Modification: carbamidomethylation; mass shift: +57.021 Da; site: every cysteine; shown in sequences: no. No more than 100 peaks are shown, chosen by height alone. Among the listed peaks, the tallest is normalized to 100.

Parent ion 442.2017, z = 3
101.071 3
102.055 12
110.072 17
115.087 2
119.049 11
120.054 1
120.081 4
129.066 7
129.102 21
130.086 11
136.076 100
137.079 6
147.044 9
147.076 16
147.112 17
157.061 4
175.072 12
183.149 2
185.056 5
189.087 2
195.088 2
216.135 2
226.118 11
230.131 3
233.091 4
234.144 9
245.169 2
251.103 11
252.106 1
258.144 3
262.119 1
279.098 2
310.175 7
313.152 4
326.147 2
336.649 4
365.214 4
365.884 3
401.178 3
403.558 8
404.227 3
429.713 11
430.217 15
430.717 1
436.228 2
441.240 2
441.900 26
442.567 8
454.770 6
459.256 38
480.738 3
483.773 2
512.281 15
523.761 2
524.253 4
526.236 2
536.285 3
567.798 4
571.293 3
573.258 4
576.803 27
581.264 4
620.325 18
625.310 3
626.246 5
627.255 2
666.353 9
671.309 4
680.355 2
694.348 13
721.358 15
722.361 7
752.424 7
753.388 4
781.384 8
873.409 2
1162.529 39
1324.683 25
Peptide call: YDSTHGQFNQK
Conf.: very strong, 99%
Runners-up: none found
PTMs: none | Formula: C57H81N17O20 | Calculated mass: 1323.5844 Da | Precursor error: -0.8 ppm | Bonds covered: 6 of 10 | Source protein: Glyceraldehyde-3-phosphate dehydrogenase (Gapdh3, Q7JY07) | Protein positions: 47-57 | Taxon: Drosophila melanogaster | Neutral mass: 1323.583 Da
Annotated peaks: imm. Y (136.076) | y1-H2O (129.102) | y1 (147.112) | imm. H (110.072) | y6 (721.358) | y1-NH3 (130.086) | y7^2+ (429.713) | a2 (251.103) | y6 isotope (722.361) | imm. Y isotope (137.079) | y10^2+ (581.264) | imm. F (120.081) | y2-NH3 (258.144) | imm. Q (101.071) | y4 (536.285) | y9^2+ (523.761) | b2 (279.098) | STH internal (326.147) | a2 isotope (252.106)

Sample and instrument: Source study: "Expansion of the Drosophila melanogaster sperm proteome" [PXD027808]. Sample species: Drosophila melanogaster. Recorded for this sample: strain: w1118; material: sperm from seminal vesicles; time: 7 days old; medium: cornmeal medium. For digestion, trypsin was used. Instrument = Q Exactive.